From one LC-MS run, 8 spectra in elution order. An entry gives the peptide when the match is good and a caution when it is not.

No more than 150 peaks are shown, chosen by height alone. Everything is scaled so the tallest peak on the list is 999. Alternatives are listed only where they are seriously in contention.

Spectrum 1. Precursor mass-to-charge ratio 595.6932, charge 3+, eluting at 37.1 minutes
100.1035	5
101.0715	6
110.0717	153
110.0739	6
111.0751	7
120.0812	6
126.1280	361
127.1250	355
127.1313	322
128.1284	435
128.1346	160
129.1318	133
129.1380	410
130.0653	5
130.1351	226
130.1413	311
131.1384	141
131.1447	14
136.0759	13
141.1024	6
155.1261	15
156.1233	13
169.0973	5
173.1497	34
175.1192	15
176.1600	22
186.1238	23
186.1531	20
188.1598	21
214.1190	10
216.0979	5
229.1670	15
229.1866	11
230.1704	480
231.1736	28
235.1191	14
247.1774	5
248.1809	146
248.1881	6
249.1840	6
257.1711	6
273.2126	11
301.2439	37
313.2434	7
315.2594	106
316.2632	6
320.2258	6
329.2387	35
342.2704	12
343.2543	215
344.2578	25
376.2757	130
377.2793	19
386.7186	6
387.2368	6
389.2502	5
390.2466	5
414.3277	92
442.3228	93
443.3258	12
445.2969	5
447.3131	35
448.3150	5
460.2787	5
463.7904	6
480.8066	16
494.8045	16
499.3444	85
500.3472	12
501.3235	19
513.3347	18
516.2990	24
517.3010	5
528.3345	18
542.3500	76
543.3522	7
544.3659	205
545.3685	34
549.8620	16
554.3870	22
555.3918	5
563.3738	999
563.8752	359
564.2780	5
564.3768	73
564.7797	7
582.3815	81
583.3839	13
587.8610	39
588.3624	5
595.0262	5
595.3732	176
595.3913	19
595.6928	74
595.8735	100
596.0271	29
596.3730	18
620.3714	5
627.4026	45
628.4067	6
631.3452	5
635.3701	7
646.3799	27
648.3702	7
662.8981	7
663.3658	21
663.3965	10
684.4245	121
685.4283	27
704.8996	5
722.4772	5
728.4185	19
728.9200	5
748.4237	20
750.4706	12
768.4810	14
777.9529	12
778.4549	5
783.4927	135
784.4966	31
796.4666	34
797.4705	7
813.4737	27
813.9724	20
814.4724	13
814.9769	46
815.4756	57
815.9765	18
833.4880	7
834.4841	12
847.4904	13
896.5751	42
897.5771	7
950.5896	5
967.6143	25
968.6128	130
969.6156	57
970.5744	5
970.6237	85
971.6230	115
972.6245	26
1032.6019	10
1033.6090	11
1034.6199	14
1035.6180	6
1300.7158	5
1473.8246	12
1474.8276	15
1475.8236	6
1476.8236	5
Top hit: (tmt)-VMGGGK(tmt)PWHK(tmt) picked at isotope +1 [55%]
Matched peaks: tag ion 230.1704, reporter 128.1284, reporter 129.1380, reporter 126.1280, reporter 127.1250, reporter 127.1313, reporter 130.1413, reporter 130.1351, reporter 128.1346, H immonium 110.0717, reporter 131.1384, reporter 129.1318, y1 376.2757, a1 301.2439, b1 329.2387, y4 796.4666, tag ion iso1 231.1736, y1 iso1 377.2793, y9(2+) 728.4185, y2 513.3347, b6(2+) 494.8045, reporter 131.1447, y8(2+) iso1 663.3965, y8(2+) 662.8981, y4 iso1 797.4705, H immonium iso1 111.0751, y2(2+) 257.1711, y4-18 778.4549, y9(2+) iso1 728.9200, b2 460.2787, b5 631.3452, b9(2+) 704.8996

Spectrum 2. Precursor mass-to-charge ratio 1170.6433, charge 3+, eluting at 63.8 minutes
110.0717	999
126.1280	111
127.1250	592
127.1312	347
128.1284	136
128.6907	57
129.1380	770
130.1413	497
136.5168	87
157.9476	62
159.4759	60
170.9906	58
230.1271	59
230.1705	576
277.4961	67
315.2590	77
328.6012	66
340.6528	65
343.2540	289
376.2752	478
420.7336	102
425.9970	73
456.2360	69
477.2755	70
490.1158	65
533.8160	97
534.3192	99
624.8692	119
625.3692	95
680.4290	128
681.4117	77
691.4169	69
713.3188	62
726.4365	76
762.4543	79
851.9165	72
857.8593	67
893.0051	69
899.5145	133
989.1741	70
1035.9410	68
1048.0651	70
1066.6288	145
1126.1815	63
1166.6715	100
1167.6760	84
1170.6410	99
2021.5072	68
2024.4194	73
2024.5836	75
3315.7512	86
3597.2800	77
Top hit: (tmt)-LLSHC(cam)LLVTLASHHPADFTPAVHASLDK(tmt) picked at isotope +1 [90%]
Formula: C153[13C]8H256N40[15N]2O43S | Monoisotopic mass: 3507.9066 Da | Bond coverage: 11 of 27 | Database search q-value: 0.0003
Matched peaks: H immonium 110.0717, reporter 129.1380, reporter 127.1250, tag ion 230.1705, reporter 130.1413, y1 376.2752, reporter 127.1312, b1 343.2540, b7 1066.6288, reporter 128.1284, y6 899.5145, b4 680.4290, b9-18(2+) 624.8692, reporter 126.1280, b5(2+) 420.7336, y9 1166.6715, b7(2+) iso1 534.3192, b7(2+) 533.8160, b9-18(2+) iso1 625.3692, y9 iso1 1167.6760, y5 762.4543, b10-18(2+) 681.4117, a1 315.2590, b17(2+) 1048.0651, b6(2+) 477.2755, y4 691.4169

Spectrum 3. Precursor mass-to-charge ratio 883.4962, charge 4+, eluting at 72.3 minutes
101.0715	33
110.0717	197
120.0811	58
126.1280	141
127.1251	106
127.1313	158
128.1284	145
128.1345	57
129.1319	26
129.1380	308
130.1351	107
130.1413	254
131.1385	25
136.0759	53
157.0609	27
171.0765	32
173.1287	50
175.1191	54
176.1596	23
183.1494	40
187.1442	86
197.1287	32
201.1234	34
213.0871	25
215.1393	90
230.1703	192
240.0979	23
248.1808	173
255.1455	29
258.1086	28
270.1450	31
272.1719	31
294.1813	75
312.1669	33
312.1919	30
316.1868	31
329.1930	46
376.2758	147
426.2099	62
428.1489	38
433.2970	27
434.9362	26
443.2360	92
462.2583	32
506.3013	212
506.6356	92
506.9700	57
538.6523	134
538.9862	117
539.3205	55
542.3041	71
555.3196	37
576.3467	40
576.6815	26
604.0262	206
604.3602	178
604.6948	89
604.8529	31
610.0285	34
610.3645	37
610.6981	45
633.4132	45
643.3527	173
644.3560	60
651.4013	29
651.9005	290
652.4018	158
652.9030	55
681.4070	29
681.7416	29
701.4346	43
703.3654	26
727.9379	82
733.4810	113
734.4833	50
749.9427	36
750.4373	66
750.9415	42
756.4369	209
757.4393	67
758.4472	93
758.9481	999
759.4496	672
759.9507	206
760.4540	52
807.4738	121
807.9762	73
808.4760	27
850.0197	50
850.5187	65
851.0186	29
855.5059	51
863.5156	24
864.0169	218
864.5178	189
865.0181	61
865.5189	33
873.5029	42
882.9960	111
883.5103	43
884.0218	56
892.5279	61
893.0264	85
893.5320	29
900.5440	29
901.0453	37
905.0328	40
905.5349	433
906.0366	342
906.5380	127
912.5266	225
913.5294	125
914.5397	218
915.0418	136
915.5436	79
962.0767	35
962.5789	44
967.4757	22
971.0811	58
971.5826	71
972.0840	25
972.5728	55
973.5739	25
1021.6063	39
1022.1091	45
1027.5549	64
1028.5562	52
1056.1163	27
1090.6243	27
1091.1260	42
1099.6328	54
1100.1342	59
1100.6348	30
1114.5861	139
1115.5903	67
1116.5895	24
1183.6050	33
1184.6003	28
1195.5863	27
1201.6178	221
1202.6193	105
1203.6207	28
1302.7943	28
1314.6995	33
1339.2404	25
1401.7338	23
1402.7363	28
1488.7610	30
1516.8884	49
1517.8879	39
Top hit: (tmt)-K(tmt)YRIPADVDPLTITSSLSSDGVLTVNGPR picked at isotope +1 [99%]
Formula: C150[13C]8H263N39[15N]2O49 | Monoisotopic mass: 3528.9557 Da | Bond coverage: 22 of 28 | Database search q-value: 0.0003
Matched peaks: b9(2+) 758.9481, b9(2+) iso1 759.4496, b12-18(2+) 905.5349, b12-18(2+) iso1 906.0366, reporter 129.1380, b7(2+) 651.9005, reporter 130.1413, y9 912.5266, y12 1201.6178, b12(2+) 914.5397, b11(2+) 864.0169, b9(3+) 506.3013, y7 756.4369, b9(2+) iso2 759.9507, tag ion 230.1703, b11(2+) iso1 864.5178, y6 643.3527, reporter 127.1313, b7(2+) iso1 652.4018, reporter 128.1284, reporter 126.1280, y11 1114.5861, b12(2+) iso1 915.0418, b10(3+) 538.6523, b12-18(2+) iso2 906.5380, y9 iso1 913.5294, b10(2+) 807.4738, b10(3+) iso1 538.9862, reporter 130.1351, reporter 127.1251, y12 iso1 1202.6193, y4 443.2360, b9(3+) iso1 506.6356, LT internal 215.1393, LT-28 internal 187.1442, b12(2+) iso2 915.5436, PLT-18 internal 294.1813, b10(2+) iso1 807.9762, y5 542.3041, b13(2+) iso1 971.5826, y11 iso1 1115.5903, y7 iso1 757.4393, b9-17(2+) 750.4373, y10 1027.5549, y4-17 426.2099, b11(2+) iso2 865.0181, y6 iso1 644.3560, b16-18(2+) iso1 1100.1342, b13(2+) 971.0811, reporter 128.1345, b9(3+) iso2 506.9700, b10(3+) iso2 539.3205, b7(2+) iso2 652.9030, y1 175.1191, b16-18(2+) 1099.6328, Y immonium 136.0759, b9(2+) iso3 760.4540, y10 iso1 1028.5562, y8 855.5059, SL-28 internal 173.1287, b9 1516.8884, y3 329.1930, b12(3+) iso2 610.6981, b14(2+) iso1 1022.1091, b13-18(2+) iso1 962.5789, b8(2+) 701.4346, b9-17(2+) iso1 750.9415, b11(3+) 576.3467, b14(2+) 1021.6063, b9 iso1 1517.8879, b12(3+) iso1 610.3645, b9-18(2+) 749.9427, b13-18(2+) 962.0767, b12(3+) 610.0285, SL internal 201.1234, y12-18 1183.6050, b11(2+) iso3 865.5189, y3-17 312.1669, y13 1314.6995, LT-18 internal 197.1287, TIT internal 316.1868, y2 272.1719, PLT internal 312.1919, y15 1488.7610, b16-18(2+) iso2 1100.6348, b14(3+) 681.4070, y2-17 255.1455, b14(3+) iso1 681.7416, y12-18 iso1 1184.6003, b7 1302.7943, y14 iso1 1402.7363, y12 iso2 1203.6207, b15-18(2+) 1056.1163, b10(2+) iso2 808.4760, b11(3+) iso1 576.6815, b7(3+) 434.9362, reporter 129.1319, DP internal 213.0871, reporter 131.1385, b13(2+) iso2 972.0840, y11 iso2 1116.5895, y14 1401.7338

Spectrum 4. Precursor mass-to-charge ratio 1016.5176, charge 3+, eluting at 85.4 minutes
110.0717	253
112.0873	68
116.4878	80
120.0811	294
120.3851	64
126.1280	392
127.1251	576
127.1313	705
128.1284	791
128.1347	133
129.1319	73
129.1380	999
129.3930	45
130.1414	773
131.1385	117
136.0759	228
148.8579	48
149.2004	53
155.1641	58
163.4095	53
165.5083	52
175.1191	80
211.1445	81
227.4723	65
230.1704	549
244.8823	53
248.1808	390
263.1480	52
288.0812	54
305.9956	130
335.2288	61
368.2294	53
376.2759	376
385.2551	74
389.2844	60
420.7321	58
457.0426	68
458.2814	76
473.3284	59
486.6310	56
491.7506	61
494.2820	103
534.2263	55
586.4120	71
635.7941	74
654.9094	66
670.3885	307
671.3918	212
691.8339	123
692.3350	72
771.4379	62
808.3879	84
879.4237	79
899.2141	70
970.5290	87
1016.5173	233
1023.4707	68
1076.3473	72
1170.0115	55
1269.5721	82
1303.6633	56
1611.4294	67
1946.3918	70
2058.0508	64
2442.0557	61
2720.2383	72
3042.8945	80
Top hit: (tmt)-YTPC(cam)GAGSYTIMVLFADQATPTSPIR picked at isotope +1 [90%]
Formula: C133[13C]4H213N32[15N]O41S2 | Monoisotopic mass: 3045.5143 Da | Bond coverage: 10 of 25 | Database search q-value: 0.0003
Matched peaks: reporter 129.1380, reporter 128.1284, reporter 130.1414, reporter 127.1313, reporter 127.1251, tag ion 230.1704, reporter 126.1280, y6 670.3885, F immonium 120.0811, Y immonium 136.0759, y6 iso1 671.3918, reporter 128.1347, reporter 131.1385, b2 494.2820, y9 970.5290, b5 808.3879, b10-18 1269.5721, y1 175.1191, b6 879.4237, y3 385.2551, reporter 129.1319, b8 1023.4707, R-17 immonium 112.0873, y7 771.4379, y12 1303.6633, y3-17 368.2294

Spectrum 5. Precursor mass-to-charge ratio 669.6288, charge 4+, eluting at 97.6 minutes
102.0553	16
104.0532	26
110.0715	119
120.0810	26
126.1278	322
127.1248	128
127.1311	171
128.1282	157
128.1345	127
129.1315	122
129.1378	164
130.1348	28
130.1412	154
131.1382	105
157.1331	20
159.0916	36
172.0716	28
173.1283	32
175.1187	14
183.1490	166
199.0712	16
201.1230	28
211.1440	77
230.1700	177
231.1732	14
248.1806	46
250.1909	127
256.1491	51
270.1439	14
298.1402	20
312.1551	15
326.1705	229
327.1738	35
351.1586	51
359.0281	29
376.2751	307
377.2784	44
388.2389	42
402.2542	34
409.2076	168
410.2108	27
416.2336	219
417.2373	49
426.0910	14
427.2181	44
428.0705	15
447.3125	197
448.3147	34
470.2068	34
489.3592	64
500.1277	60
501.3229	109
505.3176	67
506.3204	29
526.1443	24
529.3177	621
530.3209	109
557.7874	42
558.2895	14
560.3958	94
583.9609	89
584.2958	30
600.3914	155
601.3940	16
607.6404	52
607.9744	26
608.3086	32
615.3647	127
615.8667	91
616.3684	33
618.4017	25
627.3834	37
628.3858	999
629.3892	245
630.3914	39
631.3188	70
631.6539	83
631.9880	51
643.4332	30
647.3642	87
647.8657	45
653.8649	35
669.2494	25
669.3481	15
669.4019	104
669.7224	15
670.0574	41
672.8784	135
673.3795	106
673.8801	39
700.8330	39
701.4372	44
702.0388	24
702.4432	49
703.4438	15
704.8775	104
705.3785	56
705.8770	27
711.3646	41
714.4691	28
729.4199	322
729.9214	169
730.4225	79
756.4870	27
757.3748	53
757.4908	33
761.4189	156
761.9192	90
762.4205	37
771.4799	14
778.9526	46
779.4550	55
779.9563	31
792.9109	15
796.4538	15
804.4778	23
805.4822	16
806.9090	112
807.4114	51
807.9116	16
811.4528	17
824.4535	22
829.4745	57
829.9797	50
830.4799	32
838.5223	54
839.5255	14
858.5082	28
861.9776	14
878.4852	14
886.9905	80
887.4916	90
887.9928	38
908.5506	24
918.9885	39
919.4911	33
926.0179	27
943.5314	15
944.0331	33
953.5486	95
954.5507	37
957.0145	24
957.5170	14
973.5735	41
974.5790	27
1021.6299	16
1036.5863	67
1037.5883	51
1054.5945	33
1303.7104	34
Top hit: (tmt)-GELVPLDTVLDMLRDAM(ox)LAK(tmt) picked at isotope +1 [55%]; else (tmt)-GELVPLDTVLDM(ox)LRDAMLAK(tmt) picked at isotope +1 [45%]
The doubt is over which residue is modified.
Matched peaks, assuming the first: b4 628.3858, b3 529.3177, y11-64(2+) 729.4199, reporter 126.1278, y1 376.2751, b4 iso1 629.3892, PLD internal 326.1705, b2 416.2336, y2 447.3125, tag ion 230.1700, reporter 127.1311, y11-64(2+) iso1 729.9214, PL-28 internal 183.1490, reporter 129.1378, reporter 128.1282, y11(2+) 761.4189, a4 600.3914, reporter 130.1412, y10-64(2+) 672.8784, reporter 127.1248, y9-64(2+) 615.3647, reporter 128.1345, reporter 129.1315, b3 iso1 530.3209, a3 501.3229, y10-64(2+) iso1 673.3795, reporter 131.1382, y10(2+) 704.8775, b7 953.5486, y3 560.3958, y9-64(2+) iso1 615.8667, y11(2+) iso1 761.9192, y14-64(2+) iso1 887.4916, y9(2+) 647.3642, y14-64(2+) 886.9905, y11-64(2+) iso2 730.4225, PL internal 211.1440, b8-18 1036.5863, y10(2+) iso1 705.3785, b6 838.5223, b8-18 iso1 1037.5883, b2 iso1 417.2373, y9(2+) iso1 647.8657, PLDT internal 427.2181, y1 iso1 377.2784, y10-64(2+) iso2 673.8801, y14(2+) 918.9885, b4 iso2 630.3914, y14-64(2+) iso2 887.9928, b7 iso1 954.5507, y11(2+) iso2 762.4205, PLD internal iso1 327.1738, y2 iso1 448.3147, y9-64(2+) iso2 616.3684, b8 1054.5945, y14(2+) iso1 919.4911, TV-28 internal 173.1283, y4-64 643.4332, reporter 130.1348, TV internal 201.1230, y5-64 714.4691, y10(2+) iso2 705.8770, M immonium 104.0532, E immonium 102.0553, a4 iso1 601.3940, tag ion iso1 231.1732, b6 iso1 839.5255

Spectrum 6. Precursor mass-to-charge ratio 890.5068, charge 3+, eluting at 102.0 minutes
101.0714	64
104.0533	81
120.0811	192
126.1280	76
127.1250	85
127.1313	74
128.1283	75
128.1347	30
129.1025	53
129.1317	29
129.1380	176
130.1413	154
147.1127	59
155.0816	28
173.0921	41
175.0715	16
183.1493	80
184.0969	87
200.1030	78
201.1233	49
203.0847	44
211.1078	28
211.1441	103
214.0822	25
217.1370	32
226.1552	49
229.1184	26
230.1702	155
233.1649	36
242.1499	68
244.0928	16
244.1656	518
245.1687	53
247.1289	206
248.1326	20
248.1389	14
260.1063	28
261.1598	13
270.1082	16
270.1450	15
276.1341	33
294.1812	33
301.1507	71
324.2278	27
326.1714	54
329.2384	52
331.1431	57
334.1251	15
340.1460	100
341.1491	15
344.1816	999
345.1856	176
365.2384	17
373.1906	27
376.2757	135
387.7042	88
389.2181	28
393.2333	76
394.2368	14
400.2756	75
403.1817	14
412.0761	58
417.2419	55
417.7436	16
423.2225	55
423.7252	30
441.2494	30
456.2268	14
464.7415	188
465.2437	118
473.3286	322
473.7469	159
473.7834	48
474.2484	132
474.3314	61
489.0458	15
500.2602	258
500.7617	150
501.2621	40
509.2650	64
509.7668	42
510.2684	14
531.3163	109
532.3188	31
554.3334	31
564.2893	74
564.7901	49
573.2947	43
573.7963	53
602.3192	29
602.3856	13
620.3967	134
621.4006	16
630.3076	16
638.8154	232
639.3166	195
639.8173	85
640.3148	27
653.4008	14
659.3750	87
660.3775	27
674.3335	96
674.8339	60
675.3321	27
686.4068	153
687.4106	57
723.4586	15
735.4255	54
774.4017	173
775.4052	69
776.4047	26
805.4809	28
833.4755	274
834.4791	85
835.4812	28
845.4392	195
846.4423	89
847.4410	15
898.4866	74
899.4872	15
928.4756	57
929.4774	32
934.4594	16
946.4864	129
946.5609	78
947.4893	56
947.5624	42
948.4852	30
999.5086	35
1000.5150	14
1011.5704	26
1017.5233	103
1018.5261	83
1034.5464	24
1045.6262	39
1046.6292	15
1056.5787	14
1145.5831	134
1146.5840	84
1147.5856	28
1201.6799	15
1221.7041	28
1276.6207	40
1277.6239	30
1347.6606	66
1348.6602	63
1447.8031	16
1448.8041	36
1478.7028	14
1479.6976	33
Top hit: (tmt)-YPPVFLVSSLDPLLYDFPK(tmt) picked at isotope +1 [99%]
Formula: C126[13C]8H200N22[15N]2O32 | Monoisotopic mass: 2667.4970 Da | Bond coverage: 12 of 18 | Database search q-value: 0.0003
Matched peaks: y2 473.3286, b5 833.4755, F immonium 120.0811, reporter 129.1380, tag ion 230.1702, reporter 130.1413, b4 686.4068, y1 376.2757, y3 620.3967, b5 iso1 834.4791, reporter 127.1250, b6 946.5609, b1 393.2333, reporter 126.1280, reporter 128.1283, y5 898.4866, reporter 127.1313, b4 iso1 687.4106, LDP internal 326.1714, y4 735.4255, b6 iso1 947.5624, b7 1045.6262, b11 iso1 1448.8041, PPV internal 294.1812, PPVFL internal 554.3334, PPVF internal 441.2494, reporter 128.1347, PLLYD internal 602.3192, reporter 129.1317, y8 1221.7041, a5 805.4809, b5 iso2 835.4812, PLL internal 324.2278, y6 1011.5704, a1 365.2384, b11 1447.8031, y3 iso1 621.4006, b7 iso1 1046.6292, y5 iso1 899.4872, b9-18 1201.6799, SSLD internal 403.1817, b1 iso1 394.2368, PPVFLV internal 653.4008, y3-18 602.3856

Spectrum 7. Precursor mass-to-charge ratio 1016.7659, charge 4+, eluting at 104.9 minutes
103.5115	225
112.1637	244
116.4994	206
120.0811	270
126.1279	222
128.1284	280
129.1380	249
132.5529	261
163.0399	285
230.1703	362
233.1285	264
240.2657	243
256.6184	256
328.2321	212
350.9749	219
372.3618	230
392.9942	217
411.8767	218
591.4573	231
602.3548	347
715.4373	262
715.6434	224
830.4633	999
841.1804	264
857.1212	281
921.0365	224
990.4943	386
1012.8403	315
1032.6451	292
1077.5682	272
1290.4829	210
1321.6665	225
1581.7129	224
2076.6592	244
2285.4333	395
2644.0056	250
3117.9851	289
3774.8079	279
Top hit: (tmt)-GLMAIDC(cam)PYTGIVNYQQVALSFAQDFQEAGGSILR picked at isotope +2 [55%]
Matched peaks: b6 830.4633, b7 990.4943, tag ion 230.1703, b4 602.3548, reporter 128.1284, b33 3774.8079, y10 1077.5682, F immonium 120.0811, b5 715.4373, reporter 129.1380, reporter 126.1279

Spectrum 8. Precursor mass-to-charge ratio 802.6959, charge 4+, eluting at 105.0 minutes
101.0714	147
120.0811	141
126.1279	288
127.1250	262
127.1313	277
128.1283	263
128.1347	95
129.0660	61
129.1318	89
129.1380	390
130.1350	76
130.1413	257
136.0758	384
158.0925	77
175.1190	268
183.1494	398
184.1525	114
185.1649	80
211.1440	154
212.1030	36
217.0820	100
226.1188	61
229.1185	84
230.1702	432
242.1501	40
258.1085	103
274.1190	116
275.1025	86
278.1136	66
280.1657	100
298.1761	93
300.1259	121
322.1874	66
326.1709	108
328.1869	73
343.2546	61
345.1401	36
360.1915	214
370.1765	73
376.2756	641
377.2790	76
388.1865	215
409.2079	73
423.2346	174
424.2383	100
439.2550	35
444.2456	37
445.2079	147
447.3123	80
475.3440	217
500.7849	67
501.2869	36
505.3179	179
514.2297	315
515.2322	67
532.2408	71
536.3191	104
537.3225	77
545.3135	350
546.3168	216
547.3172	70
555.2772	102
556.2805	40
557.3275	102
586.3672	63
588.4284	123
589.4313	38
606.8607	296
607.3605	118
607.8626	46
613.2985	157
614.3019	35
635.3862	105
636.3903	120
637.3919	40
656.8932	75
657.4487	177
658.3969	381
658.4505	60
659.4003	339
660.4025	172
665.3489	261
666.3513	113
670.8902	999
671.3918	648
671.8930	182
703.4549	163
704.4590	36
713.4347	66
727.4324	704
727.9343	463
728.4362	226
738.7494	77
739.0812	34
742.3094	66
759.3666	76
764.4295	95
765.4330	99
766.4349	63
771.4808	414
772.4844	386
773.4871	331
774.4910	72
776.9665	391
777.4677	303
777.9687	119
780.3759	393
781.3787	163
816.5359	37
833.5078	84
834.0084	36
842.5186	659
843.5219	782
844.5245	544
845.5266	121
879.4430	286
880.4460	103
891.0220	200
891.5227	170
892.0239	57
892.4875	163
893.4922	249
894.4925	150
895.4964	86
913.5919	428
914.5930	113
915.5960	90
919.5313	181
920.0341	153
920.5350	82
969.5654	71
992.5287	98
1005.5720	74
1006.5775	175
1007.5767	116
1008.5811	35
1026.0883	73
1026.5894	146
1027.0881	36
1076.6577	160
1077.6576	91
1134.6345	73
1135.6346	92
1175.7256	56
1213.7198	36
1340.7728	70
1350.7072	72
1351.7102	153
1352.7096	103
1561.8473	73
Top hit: (tmt)-IGRSEVELVQIVIDGVNYLVDC(cam)EK(tmt) picked at isotope +2 [95%]; else (tmt)-IGRSEVELVQIVIDGVN(deam)YLVDC(cam)EK(tmt) picked at isotope +1 [5%]
The extra dalton could be deamidation or an isotope peak.
Formula: C136[13C]8H239N33[15N]2O44S | Monoisotopic mass: 3204.7470 Da | Bond coverage: 17 of 23 | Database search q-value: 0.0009
Matched peaks, assuming the first: b10(2+) 670.8902, b11(2+) 727.4324, b10(2+) iso1 671.3918, y1 376.2756, b11(2+) iso1 727.9343, tag ion 230.1702, y4 780.3759, b12(2+) 776.9665, reporter 129.1380, Y immonium 136.0758, b12(2+) iso1 777.4677, b9(2+) 606.8607, reporter 126.1279, y5 879.4430, reporter 127.1313, reporter 128.1283, reporter 127.1250, y3 665.3489, reporter 130.1413, b11(2+) iso2 728.4362, b14(2+) 891.0220, b10(2+) iso2 671.8930, b15(2+) 919.5313, y2 505.3179, b14(2+) iso1 891.5227, y4 iso1 781.3787, b15(2+) iso1 920.0341, Q immonium 101.0714, b17(2+) iso1 1026.5894, b12(2+) iso2 777.9687, b9(2+) iso1 607.3605, y3 iso1 666.3513, y5 iso1 880.4460, b8(2+) 557.3275, y6 992.5287, reporter 128.1347, reporter 129.1318, b13(2+) 833.5078, b15(2+) iso2 920.5350, y1 iso1 377.2790, reporter 130.1350, b17(2+) 1026.0883, VID internal 328.1869, b10 1340.7728, b7(2+) 500.7849, b1 343.2546, b14(2+) iso2 892.0239, b9(2+) iso2 607.8626, b7(2+) iso1 501.2869, b17(2+) iso2 1027.0881, b13(2+) iso1 834.0084

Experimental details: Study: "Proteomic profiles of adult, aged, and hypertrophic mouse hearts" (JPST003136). The specimen is from Mus musculus. Left ventricles homogenized and sonicated, trypsin digested, TMT 10-plex labelled, high-pH reversed-phase fractionated; nanoLC on Easy-nLC, 120 min gradient, Q-Exactive HF DDA top 15. Experimental condition: strain: C57BL/6J; material: heart left ventricle. Peptides were produced with trypsin as the protease. Fragmented using HCD.